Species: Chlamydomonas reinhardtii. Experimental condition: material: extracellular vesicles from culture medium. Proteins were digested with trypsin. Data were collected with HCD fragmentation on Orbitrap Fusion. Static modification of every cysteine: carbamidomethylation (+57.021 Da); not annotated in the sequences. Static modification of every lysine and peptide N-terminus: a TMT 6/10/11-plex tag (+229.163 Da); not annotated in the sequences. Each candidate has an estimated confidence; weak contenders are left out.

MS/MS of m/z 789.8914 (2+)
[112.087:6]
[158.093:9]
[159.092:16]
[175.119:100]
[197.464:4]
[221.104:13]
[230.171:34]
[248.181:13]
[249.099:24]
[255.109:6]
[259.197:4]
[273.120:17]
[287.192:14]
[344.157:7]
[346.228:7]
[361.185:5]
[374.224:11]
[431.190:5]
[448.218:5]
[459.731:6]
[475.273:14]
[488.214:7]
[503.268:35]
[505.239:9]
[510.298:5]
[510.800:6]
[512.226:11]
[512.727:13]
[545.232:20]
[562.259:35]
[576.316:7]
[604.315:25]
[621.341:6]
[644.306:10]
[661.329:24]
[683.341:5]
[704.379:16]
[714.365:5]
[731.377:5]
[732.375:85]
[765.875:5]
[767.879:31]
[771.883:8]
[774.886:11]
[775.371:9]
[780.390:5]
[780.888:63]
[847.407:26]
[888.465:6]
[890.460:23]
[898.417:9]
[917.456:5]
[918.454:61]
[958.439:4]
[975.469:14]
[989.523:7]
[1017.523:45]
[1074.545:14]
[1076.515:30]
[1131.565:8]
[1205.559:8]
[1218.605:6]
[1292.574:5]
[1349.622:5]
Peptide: GSETQWVGGSADR
Conf.: 0.99
Modified residues: only the fixed ones | Calculated mass: 1577.7637 Da | Error: +2.9 ppm | Matched intensity: 79% | Backbone bonds with an ion: 11 of 12 | Protein: Fungal lipase-type domain-containing protein (CHLRE_09g399400v5, A0A2K3DCY5) | Residues whose order the peaks leave open: A11-D12
Ions assigned: imm. R-NH3 at 112.087; y1-NH3 at 158.093; imm. W at 159.092; y1 at 175.119; cleaved tag at 230.171; a1 at 259.197; y2-NH3 at 273.120; b1 at 287.192; y3-NH3 at 344.157; a2 at 346.228; y3 at 361.185; b2 at 374.224; y4-NH3 at 431.190; y4 at 448.218; a3 at 475.273; y5-NH3 at 488.214; b3 at 503.268; y5 at 505.239; y6-NH3 at 545.232; y6 at 562.259; b4 at 604.315; y7-NH3 at 644.306; y7 at 661.329; a5 at 704.379; b5-H2O at 714.365; b5 at 732.375; prec-H2O(2+) at 780.888; y8 at 847.407; a6 at 890.460; b6 at 918.454; y9-NH3 at 958.439; y9 at 975.469; a7 at 989.523; b7 at 1017.523; b8 at 1074.545; y10 at 1076.515; b9 at 1131.565; y11 at 1205.559; b10 at 1218.605